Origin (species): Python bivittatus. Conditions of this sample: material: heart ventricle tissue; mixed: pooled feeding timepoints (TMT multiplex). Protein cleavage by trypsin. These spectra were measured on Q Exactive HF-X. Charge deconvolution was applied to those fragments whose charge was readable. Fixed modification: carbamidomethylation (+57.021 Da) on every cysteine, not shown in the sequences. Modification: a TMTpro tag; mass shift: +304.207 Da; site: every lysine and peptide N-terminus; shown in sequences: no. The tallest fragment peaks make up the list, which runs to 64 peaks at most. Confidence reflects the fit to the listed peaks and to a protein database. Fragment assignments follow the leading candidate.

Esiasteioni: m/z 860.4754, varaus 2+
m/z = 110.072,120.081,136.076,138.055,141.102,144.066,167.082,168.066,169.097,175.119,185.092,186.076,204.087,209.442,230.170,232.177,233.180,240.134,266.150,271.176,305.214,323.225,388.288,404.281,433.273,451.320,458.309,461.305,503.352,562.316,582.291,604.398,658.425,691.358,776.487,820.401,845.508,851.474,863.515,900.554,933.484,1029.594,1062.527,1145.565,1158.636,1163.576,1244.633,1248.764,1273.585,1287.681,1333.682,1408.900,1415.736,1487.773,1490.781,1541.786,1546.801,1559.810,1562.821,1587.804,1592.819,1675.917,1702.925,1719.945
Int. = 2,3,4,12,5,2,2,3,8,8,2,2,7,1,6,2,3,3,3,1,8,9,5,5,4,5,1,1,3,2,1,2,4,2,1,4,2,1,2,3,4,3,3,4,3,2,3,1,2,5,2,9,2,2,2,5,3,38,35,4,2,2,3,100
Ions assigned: 175.12 = y1; 458.31 = y4; 658.43 = y6; 900.55 = y8; 1029.59 = y9; 1158.64 = y10; 1287.68 = y11; 433.27 = b1; 562.32 = b2; 691.36 = b3; 820.40 = b4; 933.48 = b5; 1062.53 = b6; 1163.58 = b7; 1333.68 = b9; 271.18 = y2-NH3; 1145.57 = b7-H2O; 1244.63 = b8-H2O; 851.47 = parent-H2O(2+); 1719.95 = parent; 305.21 = intact tag
Candidate sequences:
- QEEELETVAVLR | almost certain
Modified residues: only the fixed ones
Molecular formula: C68[13C]7H127N17[15N]2O26
Share of listed intensity explained: 44%
From protein: Optineurin (OPTN, A0A9F2WJP8)
Taxon: Python bivittatus
Measured neutral mass: 1718.936 Da